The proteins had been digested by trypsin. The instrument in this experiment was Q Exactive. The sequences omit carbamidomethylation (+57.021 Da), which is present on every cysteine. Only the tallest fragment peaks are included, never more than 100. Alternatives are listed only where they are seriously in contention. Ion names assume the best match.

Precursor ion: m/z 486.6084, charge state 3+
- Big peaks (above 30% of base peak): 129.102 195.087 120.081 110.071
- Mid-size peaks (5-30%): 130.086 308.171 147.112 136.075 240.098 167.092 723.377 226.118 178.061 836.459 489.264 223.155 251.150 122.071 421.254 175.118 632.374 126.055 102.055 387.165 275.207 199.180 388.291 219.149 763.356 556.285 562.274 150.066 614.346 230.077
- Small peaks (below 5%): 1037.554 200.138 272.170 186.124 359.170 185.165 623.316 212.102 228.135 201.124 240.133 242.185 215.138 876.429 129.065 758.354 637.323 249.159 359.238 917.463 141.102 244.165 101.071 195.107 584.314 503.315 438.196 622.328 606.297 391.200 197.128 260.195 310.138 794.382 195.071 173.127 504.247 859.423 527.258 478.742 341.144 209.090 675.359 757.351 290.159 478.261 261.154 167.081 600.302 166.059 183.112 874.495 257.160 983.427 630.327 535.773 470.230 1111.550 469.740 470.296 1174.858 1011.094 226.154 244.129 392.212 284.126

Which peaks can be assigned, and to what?
mz,ion
147.112,y(1) +K
275.207,y(2) +K
388.291,y(3) +I
503.315,y(4) +D
874.495,y(7) +NKE
1037.554,y(8) +Y
195.087,b(2) +GH
308.171,b(3) +I
421.254,b(4) +L
584.314,b(5) +Y
535.773,b(9)^2+
129.102,y(1)-H2O
130.086,y(1)-NH3
614.346,y(5)-H2O
290.159,b(3)-H2O
469.740,b(8)-NH3^2+
527.258,b(9)-NH3^2+
167.092,a(2)
102.055,immonium E
110.071,immonium H
136.075,immonium Y

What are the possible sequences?
GHILYNKEDIKK 99%

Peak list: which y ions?
y1, y2, y3, y4, y7 and y8.

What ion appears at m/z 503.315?
You are looking at y(4) at m/z 503.315, which corresponds to the last 4 residues (DIKK), charge 1+.